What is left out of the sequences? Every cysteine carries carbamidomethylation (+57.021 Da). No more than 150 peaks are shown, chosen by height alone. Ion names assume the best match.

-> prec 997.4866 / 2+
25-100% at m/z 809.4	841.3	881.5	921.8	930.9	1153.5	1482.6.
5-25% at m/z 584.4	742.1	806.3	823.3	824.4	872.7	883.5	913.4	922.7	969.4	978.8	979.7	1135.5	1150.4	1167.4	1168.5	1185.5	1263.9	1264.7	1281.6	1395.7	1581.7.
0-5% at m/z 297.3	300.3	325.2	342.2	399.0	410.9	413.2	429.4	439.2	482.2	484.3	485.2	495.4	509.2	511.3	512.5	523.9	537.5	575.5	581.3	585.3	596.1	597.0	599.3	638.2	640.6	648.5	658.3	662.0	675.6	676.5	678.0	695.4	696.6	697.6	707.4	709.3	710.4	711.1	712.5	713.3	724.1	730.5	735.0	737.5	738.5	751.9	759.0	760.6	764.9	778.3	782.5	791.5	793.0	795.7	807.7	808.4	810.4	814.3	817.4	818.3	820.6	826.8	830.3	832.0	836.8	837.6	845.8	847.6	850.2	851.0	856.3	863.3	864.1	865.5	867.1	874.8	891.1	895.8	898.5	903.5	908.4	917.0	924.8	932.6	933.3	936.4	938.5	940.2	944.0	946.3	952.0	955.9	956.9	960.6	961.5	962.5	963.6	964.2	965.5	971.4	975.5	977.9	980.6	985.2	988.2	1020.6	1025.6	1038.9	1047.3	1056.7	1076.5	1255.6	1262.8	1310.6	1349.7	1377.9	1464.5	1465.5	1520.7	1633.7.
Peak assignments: 809.4 y8, 969.4 y9, 1153.5 y11, 1281.6 y12, 1395.7 y13, 1482.6 y14, 1581.7 y15, 826.8 y16^2, 883.5 y17^2, 512.5 b5, 599.3 b6, 713.3 b7, 841.3 b8, 1185.5 b11, 1633.7 b15, 881.5 b17^2, 930.9 b18^2, 1135.5 y11-H2O, 823.3 b8-H2O, 824.4 b8-NH3, 1167.4 b11-H2O, 1264.7 b12-H2O or y12-NH3, 810.4 y8 iso1
Peptide candidates:
- LDLAVSNQPSCPHTLGAVD [0.99]
PTMs: only the fixed ones
Theoretical neutral mass: 1992.9575 Da
Explained intensity: 54%
Bond coverage: 12 of 18
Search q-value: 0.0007
Precursor neutral mass: 1992.959 Da
Specificity: one end was not made by the enzyme

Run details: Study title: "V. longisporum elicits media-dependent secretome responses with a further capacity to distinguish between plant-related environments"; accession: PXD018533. The specimen is from Verticillium longisporum. Recorded for this sample: strain: Vl43; material: culture supernatant (exoproteome); medium: simulated xylem medium; time: 4 days in test medium after 4 days pre-culture. Protease: trypsin. Run on LTQ Orbitrap Velos, fragmented with CID. MS2 resolution: low (0.5 m/z tolerance).